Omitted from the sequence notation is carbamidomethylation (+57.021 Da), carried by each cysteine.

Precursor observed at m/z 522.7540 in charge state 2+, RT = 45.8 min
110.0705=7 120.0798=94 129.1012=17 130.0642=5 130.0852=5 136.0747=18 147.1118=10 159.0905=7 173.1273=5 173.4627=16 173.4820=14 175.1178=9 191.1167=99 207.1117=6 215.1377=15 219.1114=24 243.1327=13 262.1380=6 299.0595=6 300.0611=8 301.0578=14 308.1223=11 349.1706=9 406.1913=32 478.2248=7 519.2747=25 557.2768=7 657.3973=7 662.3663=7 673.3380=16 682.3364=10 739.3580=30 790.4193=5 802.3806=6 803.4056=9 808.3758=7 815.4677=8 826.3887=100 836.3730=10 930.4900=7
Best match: AFSGYLGSDK [very high, 99%]
Calculated mass: 1043.4924 Da; Share of listed intensity explained: 71%; From protein: S-formylglutathione hydrolase (ROHU_018782, A0A498N9Q6)
Peaks accounted for: 120.0798 = immonium F | 129.1012 = y1-18 | 130.0852 = y1-17 | 136.0747 = immonium Y | 147.1118 = y1 | 191.1167 = a2 | 219.1114 = b2 | 262.1380 = y2 | 308.1223 = int. SGY | 349.1706 = y3 | 406.1913 = y4 | 478.2248 = y9-18^2+ | 519.2747 = y5 | 682.3364 = y6 | 739.3580 = y7 | 808.3758 = y8-18 | 826.3887 = y8

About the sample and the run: The material is from Labeo rohita. The sample: material: intestine tissue; treatment: vehicle (PBS injection); time: 48 hours post infection. Proteolytic enzyme: trypsin. Mass spectrometer: Orbitrap Fusion. Fragmentation method: HCD.